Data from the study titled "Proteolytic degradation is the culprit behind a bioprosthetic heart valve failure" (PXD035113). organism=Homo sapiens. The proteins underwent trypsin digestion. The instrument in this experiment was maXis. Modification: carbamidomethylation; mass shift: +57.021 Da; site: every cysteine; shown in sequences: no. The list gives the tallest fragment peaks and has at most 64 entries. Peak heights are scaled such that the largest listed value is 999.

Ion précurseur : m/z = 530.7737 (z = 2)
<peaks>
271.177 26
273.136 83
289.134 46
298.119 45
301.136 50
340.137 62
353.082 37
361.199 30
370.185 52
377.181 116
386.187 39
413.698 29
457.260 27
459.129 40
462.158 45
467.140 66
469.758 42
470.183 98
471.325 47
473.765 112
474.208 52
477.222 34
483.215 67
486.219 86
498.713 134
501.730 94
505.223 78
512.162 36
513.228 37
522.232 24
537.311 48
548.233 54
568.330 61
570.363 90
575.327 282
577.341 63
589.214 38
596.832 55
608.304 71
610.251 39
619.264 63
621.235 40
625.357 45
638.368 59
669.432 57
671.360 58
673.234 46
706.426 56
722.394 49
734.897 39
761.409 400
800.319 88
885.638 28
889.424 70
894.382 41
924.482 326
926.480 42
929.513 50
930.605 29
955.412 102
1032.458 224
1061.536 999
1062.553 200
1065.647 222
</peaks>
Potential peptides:
- MAPWTLWR - 90%
Calculated mass: 1059.5324 Da | Explained intensity: 15% | Species: Homo sapiens | Order taken from the database: A2-P3, T5-L6, W7-R8
Fragment ions: 361.199 -> y2, 457.260 -> y3-NH3, 486.219 -> b4, 575.327 -> y4, 761.409 -> y5, 929.513 -> y7